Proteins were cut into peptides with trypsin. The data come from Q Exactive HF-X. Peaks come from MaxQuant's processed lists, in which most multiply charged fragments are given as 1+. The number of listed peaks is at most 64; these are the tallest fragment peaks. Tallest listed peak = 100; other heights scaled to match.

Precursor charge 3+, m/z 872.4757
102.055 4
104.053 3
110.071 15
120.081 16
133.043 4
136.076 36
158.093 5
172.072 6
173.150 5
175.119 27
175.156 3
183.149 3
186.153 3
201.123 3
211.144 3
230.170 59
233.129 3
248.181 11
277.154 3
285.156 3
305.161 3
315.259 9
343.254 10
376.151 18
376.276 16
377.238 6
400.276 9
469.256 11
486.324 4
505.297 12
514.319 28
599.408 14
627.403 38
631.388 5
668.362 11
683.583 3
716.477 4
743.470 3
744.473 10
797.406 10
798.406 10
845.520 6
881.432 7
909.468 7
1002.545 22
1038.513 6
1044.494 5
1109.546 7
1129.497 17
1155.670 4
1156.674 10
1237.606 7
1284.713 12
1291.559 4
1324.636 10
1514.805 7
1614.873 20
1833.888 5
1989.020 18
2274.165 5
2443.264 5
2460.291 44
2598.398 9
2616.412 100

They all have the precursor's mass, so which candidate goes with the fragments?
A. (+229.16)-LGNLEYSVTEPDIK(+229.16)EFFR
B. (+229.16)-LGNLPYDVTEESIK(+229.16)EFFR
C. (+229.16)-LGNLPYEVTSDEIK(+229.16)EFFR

Candidate B: (+229.16)-LGNLPYDVTEESIK(+229.16)EFFR. Matched b and y ions: 7 for A, 11 for B and 7 for C.

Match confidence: firm
Peak identities: 230.170: whole tag, 627.403: b4, 136.076: Y immonium, 514.319: b3, 175.119: y1, 1002.545: b7, 1989.020: y14, 376.151: int. PYD, 120.081: F immonium, 599.408: a4, 1284.713: y8, 469.256: y3, 343.254: b1, 315.259: a1, 400.276: b2, 1514.805: y10, 158.093: y1-NH3, 102.055: E immonium, 1155.670: y7, 486.324: a3, 305.161: y2-NH3, 285.156: int. GNL